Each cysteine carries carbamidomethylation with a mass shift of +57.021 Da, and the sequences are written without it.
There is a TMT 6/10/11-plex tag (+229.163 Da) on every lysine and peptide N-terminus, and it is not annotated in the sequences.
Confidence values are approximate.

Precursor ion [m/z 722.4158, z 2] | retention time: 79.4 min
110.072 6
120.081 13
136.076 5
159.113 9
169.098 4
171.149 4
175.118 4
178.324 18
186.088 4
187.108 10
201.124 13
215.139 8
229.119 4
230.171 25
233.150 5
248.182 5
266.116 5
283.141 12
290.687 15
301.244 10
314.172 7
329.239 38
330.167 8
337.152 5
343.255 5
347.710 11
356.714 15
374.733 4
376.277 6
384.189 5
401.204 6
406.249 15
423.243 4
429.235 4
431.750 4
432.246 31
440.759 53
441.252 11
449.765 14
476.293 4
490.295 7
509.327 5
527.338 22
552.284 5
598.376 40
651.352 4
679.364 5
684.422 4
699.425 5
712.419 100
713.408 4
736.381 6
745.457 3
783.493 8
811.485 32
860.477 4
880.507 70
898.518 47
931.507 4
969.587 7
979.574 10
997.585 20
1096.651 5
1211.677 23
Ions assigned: 233.150 is y2 +LT, 329.239 is b1 +V, 527.338 is b3 +PT, 598.376 is b4 +A, 712.419 is b5 +N, 811.485 is b6 +V, 898.518 is b7 +S, 997.585 is b8 +V, 1096.651 is b9 +V, 1211.677 is b10 +D, 215.139 is y2-H2O, 330.167 is y3-H2O, 429.235 is y4-H2O, 509.327 is b3-H2O, 880.507 is b7-H2O, 979.574 is b8-H2O, 301.244 is a1, 684.422 is a5, 783.493 is a6, 969.587 is a8, 713.408 is p-H2O^2+, 159.113 is VS-CO internal, 169.098 is VS-H2O internal, 186.088 is AN internal, 187.108 is VS internal, 201.124 is DL-CO internal, 229.119 is DL internal, 314.172 is VVD internal, 384.189 is PTAN internal, 401.204 is SVVD internal, 230.171 is tag ion
Call: VPTANVSVVDLT
Reliability: 99%
Modifications: only the fixed ones; Precursor error: -0.9 ppm; Intensity explained: 64%; Source protein: Glyceraldehyde-3-phosphate dehydrogenase (GAPDH, P04406); Protein's organism: Homo sapiens; Precursor neutral mass: 1442.817 Da; Peptide ends: one end was not made by the enzyme

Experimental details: Derived from Homo sapiens. Cleaved with trypsin. Peptides were fragmented with HCD and the spectra were recorded on Orbitrap Fusion Lumos.